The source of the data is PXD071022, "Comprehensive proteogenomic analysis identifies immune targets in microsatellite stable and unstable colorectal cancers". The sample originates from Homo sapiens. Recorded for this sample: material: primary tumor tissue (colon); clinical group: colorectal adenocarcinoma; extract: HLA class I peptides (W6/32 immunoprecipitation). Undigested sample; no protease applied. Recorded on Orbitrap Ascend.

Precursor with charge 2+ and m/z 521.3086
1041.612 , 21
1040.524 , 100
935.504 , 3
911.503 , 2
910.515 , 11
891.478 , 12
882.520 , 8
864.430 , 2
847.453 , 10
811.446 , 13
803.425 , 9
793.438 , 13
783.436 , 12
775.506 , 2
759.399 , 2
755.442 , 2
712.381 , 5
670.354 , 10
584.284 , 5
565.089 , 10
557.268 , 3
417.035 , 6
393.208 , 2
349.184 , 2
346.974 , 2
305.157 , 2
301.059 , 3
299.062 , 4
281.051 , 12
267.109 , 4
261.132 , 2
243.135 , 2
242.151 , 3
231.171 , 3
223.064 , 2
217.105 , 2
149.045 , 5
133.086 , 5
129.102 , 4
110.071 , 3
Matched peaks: 231.171 (y2+); 775.506 (y7+); 267.109 (b2+); 584.284 (b5+); 712.381 (b6+); 811.446 (b7+); 910.515 (b8+); 793.438 (b7-H2O+); 882.520 (a8+); 1041.612 (precursor+); 110.071 (H immonium)
Likeliest peptide: HELGFKVVL, probability 0.99
PTMs: none
Molecular formula: C50H80N12O12
Monoisotopic mass: 1040.6019 Da
Error: +0.7 ppm
Protein match: Guanylyl cyclase C (GUCY2C, P25092)
Taxon: Homo sapiens
Stretches of unproven order: H1-E2, L3-F5